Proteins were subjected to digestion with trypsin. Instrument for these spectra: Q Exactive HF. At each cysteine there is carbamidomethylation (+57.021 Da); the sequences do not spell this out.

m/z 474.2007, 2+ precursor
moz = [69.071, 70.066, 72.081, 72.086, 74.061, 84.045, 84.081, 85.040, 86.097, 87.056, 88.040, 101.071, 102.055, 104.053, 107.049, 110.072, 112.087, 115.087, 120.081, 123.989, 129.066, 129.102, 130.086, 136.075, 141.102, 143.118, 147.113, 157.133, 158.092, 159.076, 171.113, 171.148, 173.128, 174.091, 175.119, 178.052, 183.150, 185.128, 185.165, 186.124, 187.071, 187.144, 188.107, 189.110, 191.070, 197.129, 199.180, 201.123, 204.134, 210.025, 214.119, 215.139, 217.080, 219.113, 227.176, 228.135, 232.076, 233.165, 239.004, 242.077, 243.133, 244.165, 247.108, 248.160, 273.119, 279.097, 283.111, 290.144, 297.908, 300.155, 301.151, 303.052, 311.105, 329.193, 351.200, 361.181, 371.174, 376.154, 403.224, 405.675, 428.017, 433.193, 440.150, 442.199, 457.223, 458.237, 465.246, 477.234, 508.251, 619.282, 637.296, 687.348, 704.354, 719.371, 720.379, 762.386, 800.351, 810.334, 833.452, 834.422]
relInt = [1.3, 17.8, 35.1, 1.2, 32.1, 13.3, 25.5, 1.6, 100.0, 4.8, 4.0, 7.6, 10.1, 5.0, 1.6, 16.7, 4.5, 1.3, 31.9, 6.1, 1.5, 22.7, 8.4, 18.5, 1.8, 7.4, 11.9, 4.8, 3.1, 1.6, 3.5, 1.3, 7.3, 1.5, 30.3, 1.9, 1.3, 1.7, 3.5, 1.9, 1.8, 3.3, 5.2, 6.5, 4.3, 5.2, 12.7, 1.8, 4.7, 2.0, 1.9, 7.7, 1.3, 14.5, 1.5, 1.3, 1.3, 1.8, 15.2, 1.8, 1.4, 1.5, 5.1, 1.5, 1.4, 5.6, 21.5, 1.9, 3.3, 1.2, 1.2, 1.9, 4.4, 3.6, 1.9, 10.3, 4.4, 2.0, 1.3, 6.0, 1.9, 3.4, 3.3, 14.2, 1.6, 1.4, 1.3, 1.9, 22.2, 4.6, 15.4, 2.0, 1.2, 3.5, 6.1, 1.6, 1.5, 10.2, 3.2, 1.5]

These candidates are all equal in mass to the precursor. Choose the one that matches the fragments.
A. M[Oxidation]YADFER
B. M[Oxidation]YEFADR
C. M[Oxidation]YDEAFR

B

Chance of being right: 0.99
Assigned peaks: imm(E-H2O) (84.045) | imm(D) (88.040) | imm(E) (102.055) | imm(M) (104.053) | imm(R-NH3) (112.087) | imm(F) (120.081) | imm(Y) (136.075) | y_1-NH3 (158.092) | y_1 (175.119) | b_2-CH4SO (247.108) | y_2-NH3 (273.119) | a_2 (283.111) | y_2 (290.144) | b_2 (311.105) | y_3 (361.181) | b_3 (440.150) | prec-CH4SO++ (442.199) | y_4 (508.251) | y_5-H2O (619.282) | y_5 (637.296) | y_6 (800.351)